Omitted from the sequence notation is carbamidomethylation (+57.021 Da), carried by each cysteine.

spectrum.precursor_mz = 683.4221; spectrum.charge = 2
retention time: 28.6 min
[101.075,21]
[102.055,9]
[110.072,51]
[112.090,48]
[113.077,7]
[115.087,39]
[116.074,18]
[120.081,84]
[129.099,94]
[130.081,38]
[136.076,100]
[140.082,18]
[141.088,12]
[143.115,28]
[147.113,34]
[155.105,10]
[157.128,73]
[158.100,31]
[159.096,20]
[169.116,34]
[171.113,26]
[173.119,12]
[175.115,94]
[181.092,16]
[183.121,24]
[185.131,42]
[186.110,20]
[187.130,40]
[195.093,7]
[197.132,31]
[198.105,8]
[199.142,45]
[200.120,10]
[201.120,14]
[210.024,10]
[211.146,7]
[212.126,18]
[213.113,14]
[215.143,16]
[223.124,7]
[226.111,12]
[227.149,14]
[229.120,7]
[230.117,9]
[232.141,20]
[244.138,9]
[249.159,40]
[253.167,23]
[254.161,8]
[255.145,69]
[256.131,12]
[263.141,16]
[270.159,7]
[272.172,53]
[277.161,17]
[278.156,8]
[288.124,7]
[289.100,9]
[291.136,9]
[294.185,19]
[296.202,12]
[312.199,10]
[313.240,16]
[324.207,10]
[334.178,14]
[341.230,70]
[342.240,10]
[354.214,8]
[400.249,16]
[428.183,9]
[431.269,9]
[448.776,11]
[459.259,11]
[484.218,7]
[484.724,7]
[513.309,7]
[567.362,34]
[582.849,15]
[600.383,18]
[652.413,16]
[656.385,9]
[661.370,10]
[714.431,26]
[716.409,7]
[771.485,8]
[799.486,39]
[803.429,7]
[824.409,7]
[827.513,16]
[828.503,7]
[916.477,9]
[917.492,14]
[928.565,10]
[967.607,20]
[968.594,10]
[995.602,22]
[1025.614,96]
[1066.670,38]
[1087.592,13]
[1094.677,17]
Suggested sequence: ALRPTIFPVVPR
Certainty: 99%
Other possibilities: n/a
Calculated monoisotopic mass: 1364.8292 Da | Intensity explained: 32% | Backbone bonds with an ion: 9 of 11 | Observed mass: 1364.830 Da
Identified fragments: 120.081 is imm. F, 185.131 is b2, 254.161 is y2-H2O, 255.145 is y2-NH3, 272.172 is y2, 313.240 is a3, 324.207 is b3-NH3, 341.230 is b3, 354.214 is y3-NH3, 400.249 is b7(2+), 448.776 is b8(2+), 459.259 is PTIF internal, 513.309 is y9(2+), 567.362 is y5, 582.849 is y10-NH3(2+), 652.413 is b6, 714.431 is y6, 771.485 is a7, 799.486 is b7, 827.513 is y7, 928.565 is y8, 967.607 is a9, 995.602 is b9, 1025.614 is y9, 1094.677 is b10

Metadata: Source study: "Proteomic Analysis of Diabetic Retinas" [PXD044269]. The sample derives from Mus musculus. The study asks how diabetes changes the retinal proteome and O-glycoproteome in mice. Retinas from streptozotocin-induced diabetic and vehicle-treated control mice were taken 12 weeks after injection and analysed by global GeLC-MS/MS proteomics, with a separate O-glycan enriched workflow. Recorded for this sample: strain: C57BL/6J; material: retina; extract: global proteome (no glycan enrichment). The proteins underwent trypsin digestion. The data come from LTQ Orbitrap Velos.